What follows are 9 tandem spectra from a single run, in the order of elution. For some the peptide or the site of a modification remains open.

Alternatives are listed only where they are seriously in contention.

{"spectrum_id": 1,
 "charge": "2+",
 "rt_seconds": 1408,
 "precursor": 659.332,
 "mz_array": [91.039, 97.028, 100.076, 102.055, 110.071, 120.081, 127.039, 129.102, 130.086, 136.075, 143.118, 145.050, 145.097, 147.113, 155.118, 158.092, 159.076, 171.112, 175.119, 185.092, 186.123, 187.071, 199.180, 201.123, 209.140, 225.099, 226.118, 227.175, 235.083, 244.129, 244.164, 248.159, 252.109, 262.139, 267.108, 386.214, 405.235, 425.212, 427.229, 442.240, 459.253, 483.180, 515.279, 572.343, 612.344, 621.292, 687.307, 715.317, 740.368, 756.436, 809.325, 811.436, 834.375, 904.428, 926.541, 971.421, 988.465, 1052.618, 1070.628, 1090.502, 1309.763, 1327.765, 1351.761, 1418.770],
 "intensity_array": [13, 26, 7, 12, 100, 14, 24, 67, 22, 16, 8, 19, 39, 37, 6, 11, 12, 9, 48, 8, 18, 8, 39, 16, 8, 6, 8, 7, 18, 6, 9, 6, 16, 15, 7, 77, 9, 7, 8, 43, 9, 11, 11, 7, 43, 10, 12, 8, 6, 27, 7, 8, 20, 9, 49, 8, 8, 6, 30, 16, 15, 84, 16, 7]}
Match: LIGEGEDKVNDK isolated at M+1, probability 55%
What each peak is: 147.113 [y1], 262.139 [y2], 904.428 [y8], 1090.502 [y10], 227.175 [b2], 129.102 [y1-H2O], 130.086 [y1-NH3], 244.129 [y2-H2O], 199.180 [a2], 102.055 [imm(E)]

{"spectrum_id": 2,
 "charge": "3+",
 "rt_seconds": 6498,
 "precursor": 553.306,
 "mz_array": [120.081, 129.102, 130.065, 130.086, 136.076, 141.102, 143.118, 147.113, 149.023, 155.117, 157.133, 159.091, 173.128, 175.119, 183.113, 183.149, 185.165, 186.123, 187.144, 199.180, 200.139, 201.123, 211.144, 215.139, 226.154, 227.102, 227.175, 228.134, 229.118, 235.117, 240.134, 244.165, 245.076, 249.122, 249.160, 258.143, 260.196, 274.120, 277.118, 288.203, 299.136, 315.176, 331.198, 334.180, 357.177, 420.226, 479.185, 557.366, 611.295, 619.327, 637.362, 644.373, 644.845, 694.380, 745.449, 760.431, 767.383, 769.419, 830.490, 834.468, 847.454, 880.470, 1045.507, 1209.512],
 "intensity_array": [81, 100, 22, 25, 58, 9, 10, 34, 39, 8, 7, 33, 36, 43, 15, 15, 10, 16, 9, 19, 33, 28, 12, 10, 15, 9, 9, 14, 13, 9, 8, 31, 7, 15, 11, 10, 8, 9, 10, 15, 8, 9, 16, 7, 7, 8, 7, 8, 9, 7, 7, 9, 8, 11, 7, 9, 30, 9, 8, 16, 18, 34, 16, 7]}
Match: LPKPSNWGGYILSPK isolated at M+1, probability 98%
Elemental formula: C79H121N19O20 | Monoisotopic mass: 1655.9035 Da | Backbone bonds with an ion: 8 of 14 | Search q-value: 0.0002 | Residues the ladder does not order: L1-P2, K3-N6, G9-Y10
What each peak is: 147.113 [y1], 244.165 [y2], 331.198 [y3], 557.366 [y5], 834.468 [y8], 211.144 [b2], 637.362 [b6], 880.470 [b8], 129.102 [y1-H2O], 130.086 [y1-NH3], 226.154 [y2-H2O], 760.431 [y7-NH3], 183.149 [a2], 299.136 [int(PSN)], 136.076 [imm(Y)], 159.091 [imm(W)]

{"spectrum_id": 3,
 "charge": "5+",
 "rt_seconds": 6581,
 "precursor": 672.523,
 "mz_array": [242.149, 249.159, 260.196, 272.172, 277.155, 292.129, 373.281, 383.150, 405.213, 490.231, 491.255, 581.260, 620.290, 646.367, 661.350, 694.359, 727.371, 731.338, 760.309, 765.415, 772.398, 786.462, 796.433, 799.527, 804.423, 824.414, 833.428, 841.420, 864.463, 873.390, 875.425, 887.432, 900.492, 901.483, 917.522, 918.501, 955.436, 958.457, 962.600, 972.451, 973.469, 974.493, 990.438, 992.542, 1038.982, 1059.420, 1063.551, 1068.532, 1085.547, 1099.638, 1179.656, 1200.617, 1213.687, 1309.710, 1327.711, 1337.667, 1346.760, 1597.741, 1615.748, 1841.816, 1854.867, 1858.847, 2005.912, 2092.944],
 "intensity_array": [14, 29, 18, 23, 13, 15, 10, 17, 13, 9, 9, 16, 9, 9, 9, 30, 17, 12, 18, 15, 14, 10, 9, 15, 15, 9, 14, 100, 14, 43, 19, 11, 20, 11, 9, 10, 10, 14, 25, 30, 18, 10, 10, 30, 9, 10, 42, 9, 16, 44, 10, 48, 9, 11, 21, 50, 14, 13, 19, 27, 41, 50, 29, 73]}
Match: LYQPTYQSATLSFNEYDHHYNN[Deamidated]GTLKPR, probability 65%; alternatively LYQPTYQSATLSFNEYDHHYN[Deamidated]NGTLKPR, probability 15%
What each peak is under the best match: 272.172 [y2], 900.492 [y8], 1063.551 [y9], 1200.617 [y10], 1337.667 [y11], 1615.748 [y13], 1858.847 [y15], 620.290 [y15^3], 2005.912 [y16], 2092.944 [y17], 277.155 [b2], 405.213 [b3], 1841.816 [y15-NH3], 1597.741 [b14-NH3], 249.159 [a2], 490.231 [int(YQPT)]

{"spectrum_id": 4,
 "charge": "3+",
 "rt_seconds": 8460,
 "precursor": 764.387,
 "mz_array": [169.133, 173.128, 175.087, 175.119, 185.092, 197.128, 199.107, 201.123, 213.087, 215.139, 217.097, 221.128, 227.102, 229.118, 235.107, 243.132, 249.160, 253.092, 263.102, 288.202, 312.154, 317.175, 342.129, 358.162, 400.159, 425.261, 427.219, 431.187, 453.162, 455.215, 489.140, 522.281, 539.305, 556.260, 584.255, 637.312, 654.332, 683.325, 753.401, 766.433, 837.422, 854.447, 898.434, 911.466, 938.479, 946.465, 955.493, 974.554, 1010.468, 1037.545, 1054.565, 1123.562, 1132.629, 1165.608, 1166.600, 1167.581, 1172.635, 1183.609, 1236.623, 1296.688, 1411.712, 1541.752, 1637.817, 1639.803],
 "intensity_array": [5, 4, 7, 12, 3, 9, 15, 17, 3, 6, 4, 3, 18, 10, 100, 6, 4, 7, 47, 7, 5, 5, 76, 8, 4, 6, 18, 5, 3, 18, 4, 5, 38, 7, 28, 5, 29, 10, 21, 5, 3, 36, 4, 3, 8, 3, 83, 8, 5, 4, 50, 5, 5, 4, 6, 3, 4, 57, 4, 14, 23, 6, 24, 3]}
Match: no peptide assigned

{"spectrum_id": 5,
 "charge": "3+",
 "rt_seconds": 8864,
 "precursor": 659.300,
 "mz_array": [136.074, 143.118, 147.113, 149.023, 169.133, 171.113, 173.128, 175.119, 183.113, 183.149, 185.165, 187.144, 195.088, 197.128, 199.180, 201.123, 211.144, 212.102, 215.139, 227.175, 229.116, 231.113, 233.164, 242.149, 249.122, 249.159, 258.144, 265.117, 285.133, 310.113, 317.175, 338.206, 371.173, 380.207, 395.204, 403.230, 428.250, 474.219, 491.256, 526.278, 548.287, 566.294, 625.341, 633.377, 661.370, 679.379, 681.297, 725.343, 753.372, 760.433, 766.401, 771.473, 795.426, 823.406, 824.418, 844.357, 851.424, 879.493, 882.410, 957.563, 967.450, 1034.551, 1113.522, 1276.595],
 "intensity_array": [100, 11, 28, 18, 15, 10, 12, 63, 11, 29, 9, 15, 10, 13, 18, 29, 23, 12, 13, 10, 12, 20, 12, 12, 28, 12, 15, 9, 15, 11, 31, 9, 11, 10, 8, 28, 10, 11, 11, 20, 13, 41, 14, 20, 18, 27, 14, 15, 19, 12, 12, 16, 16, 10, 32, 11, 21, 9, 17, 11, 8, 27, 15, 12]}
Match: EFLDGHYFDGDLYLDR isolated at M+1, probability 90%
Elemental formula: C91H123N21O29 | Monoisotopic mass: 1973.8796 Da | Backbone bonds with an ion: 7 of 15 | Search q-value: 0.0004 | Residues the ladder does not order: E1-H6, F8-D9, G10-D11, L14-D15
What each peak is: 175.119 [y1], 403.230 [y3], 566.294 [y4], 679.379 [y5], 851.424 [y7], 1113.522 [y9], 1276.595 [y10], 548.287 [y4-H2O], 661.370 [y5-H2O], 681.297 [b6-H2O], 844.357 [b7-H2O], 249.122 [a2], 310.113 [int(DGH)], 136.074 [imm(Y)]

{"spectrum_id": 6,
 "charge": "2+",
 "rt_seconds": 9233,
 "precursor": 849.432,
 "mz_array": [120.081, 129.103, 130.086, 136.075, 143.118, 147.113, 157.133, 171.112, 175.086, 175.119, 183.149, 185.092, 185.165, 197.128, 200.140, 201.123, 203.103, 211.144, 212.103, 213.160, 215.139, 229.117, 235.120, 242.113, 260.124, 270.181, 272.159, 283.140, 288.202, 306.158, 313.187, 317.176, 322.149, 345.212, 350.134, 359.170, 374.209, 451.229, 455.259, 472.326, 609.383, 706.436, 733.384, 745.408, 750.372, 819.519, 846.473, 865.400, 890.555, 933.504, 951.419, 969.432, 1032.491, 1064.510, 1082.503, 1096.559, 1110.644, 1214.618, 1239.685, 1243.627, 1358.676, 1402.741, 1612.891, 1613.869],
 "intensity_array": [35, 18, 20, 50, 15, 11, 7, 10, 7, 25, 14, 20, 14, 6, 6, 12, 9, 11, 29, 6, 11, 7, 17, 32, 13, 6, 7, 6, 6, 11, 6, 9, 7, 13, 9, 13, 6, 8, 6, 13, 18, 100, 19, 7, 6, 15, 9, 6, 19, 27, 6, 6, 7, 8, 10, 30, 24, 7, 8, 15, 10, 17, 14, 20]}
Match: ELPNFYSLSETLQR isolated at M+1, probability 85%; alternatively ELPN[Deamidated]FYSLSETLQR, probability 5%
Elemental formula: C76H117N19O25 | Monoisotopic mass: 1695.8468 Da | Backbone bonds with an ion: 6 of 13 | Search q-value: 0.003 | Residues the ladder does not order: E1-N4, S9-Q13
What each peak is under the best match: 175.119 [y1], 733.384 [y6], 846.473 [y7], 933.504 [y8], 1096.559 [y9], 1243.627 [y10], 215.139 [a2], 359.170 [int(PNF)], 120.081 [imm(F)], 136.075 [imm(Y)]

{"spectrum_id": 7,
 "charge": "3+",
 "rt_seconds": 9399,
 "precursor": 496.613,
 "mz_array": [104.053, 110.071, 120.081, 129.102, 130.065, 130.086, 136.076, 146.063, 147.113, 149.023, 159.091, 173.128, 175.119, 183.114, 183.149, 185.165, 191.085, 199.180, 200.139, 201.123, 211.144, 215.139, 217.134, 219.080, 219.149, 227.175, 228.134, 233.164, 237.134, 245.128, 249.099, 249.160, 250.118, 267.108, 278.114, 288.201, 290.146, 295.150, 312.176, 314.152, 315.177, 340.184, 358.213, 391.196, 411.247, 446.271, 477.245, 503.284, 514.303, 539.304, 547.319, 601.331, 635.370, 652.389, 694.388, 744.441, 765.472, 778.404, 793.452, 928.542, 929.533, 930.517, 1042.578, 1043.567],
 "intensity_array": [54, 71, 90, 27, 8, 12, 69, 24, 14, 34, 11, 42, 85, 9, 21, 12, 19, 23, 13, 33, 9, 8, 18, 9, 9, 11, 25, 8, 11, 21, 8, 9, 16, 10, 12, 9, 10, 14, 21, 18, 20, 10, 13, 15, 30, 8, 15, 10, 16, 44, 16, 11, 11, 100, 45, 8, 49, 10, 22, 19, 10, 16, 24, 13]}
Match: MSLLNYILQVHR isolated at M+1, probability 98%
Elemental formula: C67H111N19O17S | Monoisotopic mass: 1485.8126 Da | Backbone bonds with an ion: 9 of 11 | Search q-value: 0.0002 | Residues the ladder does not order: M1-S2
What each peak is: 175.119 [y1], 312.176 [y2], 411.247 [y3], 539.304 [y4], 652.389 [y5], 765.472 [y6], 928.542 [y7], 1042.578 [y8], 219.080 [b2], 295.150 [y2-NH3], 314.152 [b3-H2O], 930.517 [b8-H2O], 191.085 [a2], 173.128 [int(SL-CO)], 183.114 [int(SL-H2O)], 199.180 [int(LL-CO)], 200.139 [int(LN-CO)], 201.123 [int(SL)], 227.175 [int(LL)], 228.134 [int(LN)], 237.134 [int(VH)], 250.118 [int(NY-CO)], 278.114 [int(NY)], 391.196 [int(LNY)], 104.053 [imm(M)], 110.071 [imm(H)], 136.076 [imm(Y)]

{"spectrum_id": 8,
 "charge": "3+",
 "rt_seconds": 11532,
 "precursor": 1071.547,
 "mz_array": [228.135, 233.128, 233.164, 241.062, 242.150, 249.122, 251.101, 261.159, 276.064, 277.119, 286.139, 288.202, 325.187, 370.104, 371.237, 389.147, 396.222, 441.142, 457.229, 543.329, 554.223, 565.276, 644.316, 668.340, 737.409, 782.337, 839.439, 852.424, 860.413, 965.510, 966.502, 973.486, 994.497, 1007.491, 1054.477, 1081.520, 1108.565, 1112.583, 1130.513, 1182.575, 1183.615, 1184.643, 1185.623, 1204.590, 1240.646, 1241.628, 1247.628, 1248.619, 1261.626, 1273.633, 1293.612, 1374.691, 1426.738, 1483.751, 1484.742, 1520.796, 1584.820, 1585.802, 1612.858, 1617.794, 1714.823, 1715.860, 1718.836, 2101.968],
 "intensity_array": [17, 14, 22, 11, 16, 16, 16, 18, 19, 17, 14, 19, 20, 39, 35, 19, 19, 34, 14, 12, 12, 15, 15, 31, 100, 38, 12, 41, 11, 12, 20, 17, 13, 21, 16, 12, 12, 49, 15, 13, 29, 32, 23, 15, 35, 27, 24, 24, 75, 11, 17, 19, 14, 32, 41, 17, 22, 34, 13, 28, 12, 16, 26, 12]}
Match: LAAGTIN[Deamidated]GLVSIC[Carbamidomethyl]DLETGSVQFLDGHATPVR, probability 75%; alternatively LAAGTINGLVSIC[Carbamidomethyl]DLETGSVQFLDGHATPVR isolated at M+1, probability 5%
What each peak is under the best match: 371.237 [y3], 543.329 [y5], 737.409 [y7], 852.424 [y8], 965.510 [y9], 1112.583 [y10], 1240.646 [y11], 1426.738 [y13], 1483.751 [y14], 1584.820 [y15], 2101.968 [y19], 228.135 [y4-NH3^2], 1248.619 [y23-H2O^2], 396.222 [b5-H2O], 286.139 [int(IN[Deamidated]G)], 389.147 [int(IC[Carbamidomethyl]D)], 1484.742 [y14 iso1]

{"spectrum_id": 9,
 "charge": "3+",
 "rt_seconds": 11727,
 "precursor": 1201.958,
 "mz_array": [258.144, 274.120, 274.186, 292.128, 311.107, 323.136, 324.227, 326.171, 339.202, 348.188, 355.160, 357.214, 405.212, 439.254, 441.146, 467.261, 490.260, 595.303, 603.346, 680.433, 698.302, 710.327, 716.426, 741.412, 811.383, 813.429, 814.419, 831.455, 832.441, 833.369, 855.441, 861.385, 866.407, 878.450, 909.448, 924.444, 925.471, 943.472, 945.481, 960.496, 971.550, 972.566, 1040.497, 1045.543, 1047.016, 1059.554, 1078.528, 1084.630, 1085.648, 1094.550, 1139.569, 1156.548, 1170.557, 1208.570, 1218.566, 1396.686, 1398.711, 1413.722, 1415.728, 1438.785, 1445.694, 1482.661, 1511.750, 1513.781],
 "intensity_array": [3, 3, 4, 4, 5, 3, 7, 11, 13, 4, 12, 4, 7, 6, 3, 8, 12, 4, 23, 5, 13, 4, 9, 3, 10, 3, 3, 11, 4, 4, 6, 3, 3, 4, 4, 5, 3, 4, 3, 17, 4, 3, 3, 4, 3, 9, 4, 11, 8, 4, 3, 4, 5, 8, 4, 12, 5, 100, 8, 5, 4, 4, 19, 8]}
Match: LKDPLLYQLPLQQTEYM[Oxidation]VPEQVEDILNQTK isolated at M+1, probability 60%; alternatively LKDPLLYQLP[Oxidation]LQQTEYMVPEQVEDILNQTK isolated at M+1, probability 15%
What each peak is under the best match: 490.260 [y4], 603.346 [y5], 716.426 [y6], 831.455 [y7], 960.496 [y8], 1059.554 [y9], 1413.722 [y12], 357.214 [b3], 680.433 [b6], 971.550 [b8], 1084.630 [b9], 814.419 [y7-NH3], 943.472 [y8-NH3], 1396.686 [y12-NH3], 339.202 [b3-H2O], 292.128 [int(YQ)], 311.107 [int(YM[Oxidation])], 324.227 [int(PLL)], 326.171 [int(DPL)], 355.160 [int(PEQ)], 405.212 [int(LYQ)], 439.254 [int(DPLL)], 467.261 [int(PLQQ)]

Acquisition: This sample is of Schistosoma mansoni origin. Sample details: material: male posterior third (back end); time: adult, 45 days after mouse infection; sex: male. Peptides were generated by digestion with trypsin.